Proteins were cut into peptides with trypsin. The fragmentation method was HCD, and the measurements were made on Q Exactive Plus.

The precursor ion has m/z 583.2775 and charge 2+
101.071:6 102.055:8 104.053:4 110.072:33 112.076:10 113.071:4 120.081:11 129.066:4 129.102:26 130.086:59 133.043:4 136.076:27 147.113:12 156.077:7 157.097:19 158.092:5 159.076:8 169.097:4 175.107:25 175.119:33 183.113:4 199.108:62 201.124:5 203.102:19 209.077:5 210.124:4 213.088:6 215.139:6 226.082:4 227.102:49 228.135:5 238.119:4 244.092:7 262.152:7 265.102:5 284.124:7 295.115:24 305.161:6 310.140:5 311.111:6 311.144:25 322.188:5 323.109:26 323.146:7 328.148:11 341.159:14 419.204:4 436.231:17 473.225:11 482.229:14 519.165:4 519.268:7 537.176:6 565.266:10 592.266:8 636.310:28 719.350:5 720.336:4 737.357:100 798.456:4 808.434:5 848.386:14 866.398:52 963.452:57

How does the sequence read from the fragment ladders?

The precursor m/z of 583.2775 at charge 2+ translates to a neutral mass of 1164.540 Da.

y series, C-terminal residue first, counted from water plus a proton (19.018):
y1 175.119: +156.101 = R
y2 322.188: +147.069 = F
y3 436.231: +114.043 = N
y4 565.266: +129.035 = E
y5 636.310: +71.044 = A
y6 737.357: +101.047 = T
y7 866.398: +129.041 = E
y8 963.452: +97.054 = P
Step from the final y ion to the whole peptide (MH+): 202.10 = maybe A + M, or T + T; order not shown

Result: {202.10}PETAENFR, incomplete where a mass is shown.

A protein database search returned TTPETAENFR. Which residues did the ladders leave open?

202.10 Da is TT, whose residues add up to 202.095.
Peptide mass: 1164.541 Da (calculated).

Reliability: very high
Interpreted peaks: 175.119 y1 +R; 322.188 y2 +F; 436.231 y3 +N; 565.266 y4 +E; 636.310 y5 +A; 737.357 y6 +T; 866.398 y7 +E; 963.452 y8 +P; 482.229 y8++; 203.102 b2 +TT; 158.092 y1-NH3; 305.161 y2-NH3; 419.204 y3-NH3; 719.350 y6-H2O; 720.336 y6-NH3; 848.386 y7-H2O; 473.225 y8-H2O++; 175.107 a2; 199.108 int. TP; 226.082 int. EN-H2O; 227.102 int. PE; 244.092 int. EN; 310.140 int. TPE-H2O; 328.148 int. TPE; 102.055 immonium E; 120.081 immonium F